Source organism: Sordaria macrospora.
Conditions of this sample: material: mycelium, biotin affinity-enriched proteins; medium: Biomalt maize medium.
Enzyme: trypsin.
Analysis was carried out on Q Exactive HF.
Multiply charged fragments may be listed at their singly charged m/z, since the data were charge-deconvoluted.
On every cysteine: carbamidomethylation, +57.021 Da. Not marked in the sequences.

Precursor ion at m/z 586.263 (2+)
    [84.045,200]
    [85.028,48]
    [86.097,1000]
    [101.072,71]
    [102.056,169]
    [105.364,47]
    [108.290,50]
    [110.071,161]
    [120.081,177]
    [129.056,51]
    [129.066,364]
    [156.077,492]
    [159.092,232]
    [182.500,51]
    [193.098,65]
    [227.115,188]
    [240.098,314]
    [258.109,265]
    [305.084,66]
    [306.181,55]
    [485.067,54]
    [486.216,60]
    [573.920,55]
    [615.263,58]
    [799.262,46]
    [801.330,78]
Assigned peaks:
156.08 → y1
227.12 → y2
486.22 → y4
615.26 → y5
801.33 → y6
258.11 → b2
240.10 → b2-H2O
102.06 → a1
84.05 → E-H2O immonium
86.10 → L/I immonium
101.07 → Q immonium
110.07 → H immonium
159.09 → W immonium
Possible sequences:
1. EQIWEMQAH: 99%
Calculated monoisotopic mass: 1170.5128 Da
Share of listed intensity explained: 74%
Backbone bonds with an ion: 6 of 8
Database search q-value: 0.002
Termini: one end was not made by the enzyme
Stretches of unproven order: E1-Q2, M6-Q7